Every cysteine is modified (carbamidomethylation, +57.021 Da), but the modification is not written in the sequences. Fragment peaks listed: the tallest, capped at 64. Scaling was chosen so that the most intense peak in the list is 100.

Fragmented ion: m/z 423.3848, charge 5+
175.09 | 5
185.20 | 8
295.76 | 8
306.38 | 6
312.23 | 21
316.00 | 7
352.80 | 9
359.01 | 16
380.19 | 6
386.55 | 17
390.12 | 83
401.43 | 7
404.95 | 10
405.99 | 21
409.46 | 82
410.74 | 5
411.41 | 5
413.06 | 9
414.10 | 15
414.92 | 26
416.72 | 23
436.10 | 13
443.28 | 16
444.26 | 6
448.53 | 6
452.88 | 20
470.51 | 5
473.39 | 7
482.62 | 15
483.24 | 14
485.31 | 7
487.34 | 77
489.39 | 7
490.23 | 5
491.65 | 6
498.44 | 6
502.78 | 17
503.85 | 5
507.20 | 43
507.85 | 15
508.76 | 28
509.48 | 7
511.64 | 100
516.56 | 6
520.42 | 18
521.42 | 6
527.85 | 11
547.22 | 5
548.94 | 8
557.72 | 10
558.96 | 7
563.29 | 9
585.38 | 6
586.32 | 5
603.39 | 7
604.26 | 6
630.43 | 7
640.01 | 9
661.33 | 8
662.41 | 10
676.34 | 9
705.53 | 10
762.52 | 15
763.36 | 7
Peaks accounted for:
ion	m/z
y1	175.09
y4++	295.76
b3	306.38
y2	312.23
b7++	404.95
y10+++	436.10
y3 or b4	443.28
b8++	473.39
b13+++	508.76
y8++	520.42
b11++	640.01
b12++	705.53
b13++	762.52
Matches:
#1 APHHNNHHEGFMNFMHR 0.99
Elemental formula: C91H125N33O23S2 | Precursor mass error: -9.0 ppm | Intensity explained: 17% | Bonds covered: 9 of 16 | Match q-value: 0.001 | Measured neutral mass: 2111.888 Da | Residues whose order the peaks leave open: A1-H3, H4-H7, G10-F11, F14-M15

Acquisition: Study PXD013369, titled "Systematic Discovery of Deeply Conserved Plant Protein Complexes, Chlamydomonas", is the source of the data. The sample material stems from Chlamydomonas reinhardtii. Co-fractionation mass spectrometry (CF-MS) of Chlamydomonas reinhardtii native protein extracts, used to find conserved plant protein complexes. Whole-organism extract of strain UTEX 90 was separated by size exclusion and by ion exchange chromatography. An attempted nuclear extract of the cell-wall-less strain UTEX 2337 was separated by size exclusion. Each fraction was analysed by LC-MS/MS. Experimental condition: run type: fraction series; strain: UTEX 2337 (cell wall-less); material: whole cells; extract: nuclear extract (CelLytic PN kit); method: size exclusion fractionation (BioSep-SEC-s4000), Orbitrap Fusion; fraction: 34. Cleaved with trypsin. MS2 resolution: low (0.5 m/z tolerance).